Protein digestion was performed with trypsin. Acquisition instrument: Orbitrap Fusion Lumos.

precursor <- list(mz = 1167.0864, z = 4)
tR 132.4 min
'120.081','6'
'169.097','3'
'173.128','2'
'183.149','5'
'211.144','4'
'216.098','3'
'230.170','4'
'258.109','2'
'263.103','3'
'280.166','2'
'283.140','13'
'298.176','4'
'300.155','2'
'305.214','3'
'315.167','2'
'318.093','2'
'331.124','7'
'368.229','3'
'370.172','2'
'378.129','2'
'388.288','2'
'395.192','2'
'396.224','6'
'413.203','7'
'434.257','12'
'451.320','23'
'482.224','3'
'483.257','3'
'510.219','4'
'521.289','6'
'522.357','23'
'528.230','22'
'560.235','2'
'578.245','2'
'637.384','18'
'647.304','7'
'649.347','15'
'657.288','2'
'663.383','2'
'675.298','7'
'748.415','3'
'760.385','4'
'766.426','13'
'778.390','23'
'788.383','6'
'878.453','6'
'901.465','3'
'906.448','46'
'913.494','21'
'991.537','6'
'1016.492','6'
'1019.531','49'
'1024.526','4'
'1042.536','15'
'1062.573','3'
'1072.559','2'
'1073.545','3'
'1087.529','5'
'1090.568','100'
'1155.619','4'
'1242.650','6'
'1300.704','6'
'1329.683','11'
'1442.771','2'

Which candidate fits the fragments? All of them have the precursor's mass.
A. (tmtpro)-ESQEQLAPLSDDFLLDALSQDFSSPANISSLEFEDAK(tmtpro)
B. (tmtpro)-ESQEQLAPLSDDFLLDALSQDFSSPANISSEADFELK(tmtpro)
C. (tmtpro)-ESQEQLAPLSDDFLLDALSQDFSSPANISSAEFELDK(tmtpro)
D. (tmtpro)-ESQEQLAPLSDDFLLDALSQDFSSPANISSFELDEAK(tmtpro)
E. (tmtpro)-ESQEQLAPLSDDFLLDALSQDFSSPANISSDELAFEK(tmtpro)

Answer: A
Matches (b and y ions) = 18 for A, 13 for B, 13 for C, 15 for D and 13 for E.

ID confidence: 0.99
Ions assigned: 451.320: y1 | 522.357: y2 | 637.384: y3 | 766.426: y4 | 913.494: y5 | 1042.536: y6 | 1155.619: y7 | 1242.650: y8 | 1329.683: y9 | 1442.771: y10 | 434.257: b1 | 521.289: b2 | 649.347: b3 | 778.390: b4 | 906.448: b5 | 1019.531: b6 | 1090.568: b7 | 1300.704: b9 | 748.415: y4-H2O | 1024.526: y6-H2O | 760.385: b4-H2O | 1072.559: b7-H2O | 1073.545: b7-NH3 | 878.453: a5 | 991.537: a6 | 1062.573: a7 | 169.097: int AP | 183.149: int PL-CO | 211.144: int PL | 216.098: int SQ | 258.109: int QE | 263.103: int DF | 280.166: int PLS-H2O | 283.140: int PAN | 298.176: int PLS | 300.155: int LDA | 315.167: int NIS | 318.093: int SDD | 331.124: int SQD | 370.172: int SPAN | 378.129: int DDF | 396.224: int PANI | 413.203: int PLSD | 483.257: int PANIS | 528.230: int PLSDD | 675.298: int PLSDDF | 120.081: imm F | 305.214: tag ion